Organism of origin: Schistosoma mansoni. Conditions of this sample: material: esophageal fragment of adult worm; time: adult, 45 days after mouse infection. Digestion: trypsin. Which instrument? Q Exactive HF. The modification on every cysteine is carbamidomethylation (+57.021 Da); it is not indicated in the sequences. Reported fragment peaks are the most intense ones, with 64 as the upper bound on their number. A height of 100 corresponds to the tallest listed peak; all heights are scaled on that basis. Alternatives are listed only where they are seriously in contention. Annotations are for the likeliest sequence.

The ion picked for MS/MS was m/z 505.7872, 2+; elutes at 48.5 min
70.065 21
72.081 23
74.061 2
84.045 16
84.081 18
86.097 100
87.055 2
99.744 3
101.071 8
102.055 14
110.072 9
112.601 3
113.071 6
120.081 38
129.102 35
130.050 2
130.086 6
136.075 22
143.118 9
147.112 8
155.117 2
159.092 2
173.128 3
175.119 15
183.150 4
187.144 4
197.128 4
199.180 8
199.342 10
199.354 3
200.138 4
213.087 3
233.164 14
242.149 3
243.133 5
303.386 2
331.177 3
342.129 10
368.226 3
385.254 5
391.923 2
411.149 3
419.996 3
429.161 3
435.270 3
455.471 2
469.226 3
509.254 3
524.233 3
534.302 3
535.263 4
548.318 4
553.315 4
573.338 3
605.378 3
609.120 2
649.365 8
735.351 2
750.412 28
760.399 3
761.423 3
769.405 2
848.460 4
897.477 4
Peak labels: y1 175.12, y3 385.25, y4 548.32, y5 649.37, y6 750.41, y7 897.48, y3-NH3 368.23, a2 233.16, P immonium 70.07, T immonium 74.06, L/I immonium 86.10, F immonium 120.08, Y immonium 136.08
Top hit: LFTTYPIR [near certain, 99%]
Modifications: none; Share of listed intensity explained: 48%